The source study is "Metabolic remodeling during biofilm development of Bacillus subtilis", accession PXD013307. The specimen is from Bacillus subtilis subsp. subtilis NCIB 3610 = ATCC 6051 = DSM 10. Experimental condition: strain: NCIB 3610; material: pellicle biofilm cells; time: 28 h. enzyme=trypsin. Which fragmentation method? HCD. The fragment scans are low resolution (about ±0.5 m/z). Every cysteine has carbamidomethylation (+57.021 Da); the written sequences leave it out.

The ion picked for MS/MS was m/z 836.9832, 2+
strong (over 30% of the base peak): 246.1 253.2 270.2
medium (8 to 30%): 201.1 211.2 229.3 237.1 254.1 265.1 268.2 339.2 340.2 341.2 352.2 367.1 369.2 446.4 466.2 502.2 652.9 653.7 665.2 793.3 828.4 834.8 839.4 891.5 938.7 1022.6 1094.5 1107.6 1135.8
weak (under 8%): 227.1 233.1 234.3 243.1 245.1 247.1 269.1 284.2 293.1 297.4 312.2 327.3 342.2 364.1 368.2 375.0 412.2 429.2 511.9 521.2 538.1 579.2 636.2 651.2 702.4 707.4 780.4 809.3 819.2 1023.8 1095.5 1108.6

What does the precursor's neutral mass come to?
1671.952 Da. Working: subtract the proton mass 1.00728 from the m/z, then multiply by 2.

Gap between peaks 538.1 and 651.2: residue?
Between the peaks lies a gap of 113.1, matching leucine or isoleucine (L/I), for which the residue mass is 113.1.

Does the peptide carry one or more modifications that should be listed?
No reportable modification.

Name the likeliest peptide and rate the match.
* IRVPLGVVGMIYEAR | high, 99%

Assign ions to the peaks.
246.1 = y2, 253.2 = b2-NH3, 270.2 = b2, 341.2 = a3, 352.2 = b3-NH3, 369.2 = b3, 375.0 = y3, 446.4 = b9++, 466.2 = b4, 521.2 = y4-NH3, 538.1 = y4, 579.2 = b5, 651.2 = y5, 652.9 = y12++, 702.4 = y13++, 780.4 = y14++, 839.4 = y7, 891.5 = b9, 1022.6 = b10, 1023.8 = b10 iso1, 1094.5 = y10, 1095.5 = y10 iso1, 1135.8 = b11